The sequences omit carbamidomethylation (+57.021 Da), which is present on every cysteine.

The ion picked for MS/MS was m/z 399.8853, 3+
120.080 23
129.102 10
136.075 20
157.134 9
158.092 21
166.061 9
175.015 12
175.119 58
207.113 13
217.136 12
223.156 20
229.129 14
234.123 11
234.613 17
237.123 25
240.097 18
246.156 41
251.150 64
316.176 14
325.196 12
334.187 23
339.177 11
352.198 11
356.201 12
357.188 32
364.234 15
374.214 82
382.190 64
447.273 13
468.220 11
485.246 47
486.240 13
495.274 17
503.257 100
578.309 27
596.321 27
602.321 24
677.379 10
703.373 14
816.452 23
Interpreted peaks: 503.257 = y4+, 374.214 = y3+, 251.150 = internal LH, 382.190 = b3+, 175.119 = y1+, 485.246 = y4-H2O+, 246.156 = y2+, 357.188 = y3-NH3+, 578.309 = b5-H2O+, 596.321 = b5+, 602.321 = y5+, 816.452 = y7+, 334.187 = internal HLT-H2O, 158.092 = y1-NH3+, 223.156 = internal LH-CO, 495.274 = b4+, 364.234 = internal LHL, 229.129 = y2-NH3+, 703.373 = y6+, 356.201 = y3-H2O+, 217.136 = a2+, 352.198 = internal HLT, 677.379 = b6-H2O+
Candidates, best first:
- MLHLTVEQAR (secure, 99%)
Modified residues: none; Monoisotopic mass: 1196.6336 Da; Intensity explained: 76%; Cleavages seen: 7 of 9; Observed mass: 1196.634 Da; Residues whose order the peaks leave open: M1-H3

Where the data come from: Proteins were cut into peptides with trypsin. Mass spectrometer Q Exactive, fragmentation HCD.